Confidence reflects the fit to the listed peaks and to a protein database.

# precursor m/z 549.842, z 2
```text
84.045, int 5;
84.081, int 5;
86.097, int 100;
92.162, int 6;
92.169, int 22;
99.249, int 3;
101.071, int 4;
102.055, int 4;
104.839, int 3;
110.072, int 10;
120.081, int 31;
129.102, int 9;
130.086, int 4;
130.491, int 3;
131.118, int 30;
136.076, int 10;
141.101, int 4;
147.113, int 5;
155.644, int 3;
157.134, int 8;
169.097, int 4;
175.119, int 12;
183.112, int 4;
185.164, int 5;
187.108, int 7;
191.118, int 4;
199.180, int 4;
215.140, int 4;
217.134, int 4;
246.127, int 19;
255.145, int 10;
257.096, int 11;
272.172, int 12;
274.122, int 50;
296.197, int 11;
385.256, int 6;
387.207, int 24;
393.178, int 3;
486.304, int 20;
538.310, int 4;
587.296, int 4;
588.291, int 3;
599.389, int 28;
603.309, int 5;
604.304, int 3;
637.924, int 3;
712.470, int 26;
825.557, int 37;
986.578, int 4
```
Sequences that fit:
1. LC(cam)LLLTLPR: very high
PTMs: carbamidomethylation on C2
Elemental formula: C50H91N13O12S
Intensity explained: 58%
Bond coverage: 7 of 8
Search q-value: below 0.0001
Taxon: Mus musculus
Measured neutral mass: 1097.669 Da
Fragment annotation: 175.12 (y1+) | 272.17 (y2+) | 385.26 (y3+) | 486.30 (y4+) | 599.39 (y5+) | 712.47 (y6+) | 825.56 (y7+) | 274.12 (b2+) | 387.21 (b3+) | 255.15 (y2-NH3+) | 246.13 (a2+) | 215.14 (int. LT) | 86.10 (imm(L/I))

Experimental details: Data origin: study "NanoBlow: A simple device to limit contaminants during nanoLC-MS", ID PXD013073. The sample material stems from Mus musculus. Sample conditions: material: brain tryptic digest; dose: 100 ng peptide injected. The proteins underwent trypsin digestion. Measured on Q Exactive (HCD).